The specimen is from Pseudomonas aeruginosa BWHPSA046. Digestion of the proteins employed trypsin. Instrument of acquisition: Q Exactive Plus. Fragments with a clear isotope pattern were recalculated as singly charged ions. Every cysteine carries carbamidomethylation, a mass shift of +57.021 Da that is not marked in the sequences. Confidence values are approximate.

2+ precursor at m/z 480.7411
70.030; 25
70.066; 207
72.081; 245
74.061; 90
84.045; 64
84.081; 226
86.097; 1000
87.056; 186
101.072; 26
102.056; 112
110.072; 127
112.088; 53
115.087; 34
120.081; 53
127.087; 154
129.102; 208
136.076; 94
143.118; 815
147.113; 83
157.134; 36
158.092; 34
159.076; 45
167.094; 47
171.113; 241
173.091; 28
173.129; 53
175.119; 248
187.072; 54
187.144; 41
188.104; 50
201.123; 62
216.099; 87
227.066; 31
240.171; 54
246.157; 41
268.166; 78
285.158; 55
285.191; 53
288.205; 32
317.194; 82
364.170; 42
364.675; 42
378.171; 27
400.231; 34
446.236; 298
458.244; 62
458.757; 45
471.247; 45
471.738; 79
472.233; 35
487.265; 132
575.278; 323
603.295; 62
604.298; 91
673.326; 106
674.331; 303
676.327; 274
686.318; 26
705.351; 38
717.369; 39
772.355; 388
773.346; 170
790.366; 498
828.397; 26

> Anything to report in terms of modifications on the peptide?
No, none.

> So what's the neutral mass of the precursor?
959.468 Da, obtained as 2 × (m/z − 1.00728).

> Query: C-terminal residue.
Arginine, symbol R.

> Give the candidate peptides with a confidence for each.
GLNTEEAAR 99%

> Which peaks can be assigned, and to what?
175.12 is y1 +R, 246.16 is y2 +A, 317.19 is y3 +A, 446.24 is y4 +E, 575.28 is y5 +E, 676.33 is y6 +T, 790.37 is y7 +N, 171.11 is b2 +GL, 285.16 is b3 +N, 158.09 is y1-NH3, 772.36 is y7-H2O, 773.35 is y7-NH3, 143.12 is a2, 471.74 is parent-H2O++, 188.10 is internal NT-CO, 216.10 is internal NT, 74.06 is imm T, 84.05 is imm E-H2O, 86.10 is imm L/I, 87.06 is imm N, 102.06 is imm E, 112.09 is imm R-NH3

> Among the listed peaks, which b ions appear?
b2 and b3.

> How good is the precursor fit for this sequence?
The calculated m/z comes out at 480.7409, for an error of +0.4 ppm.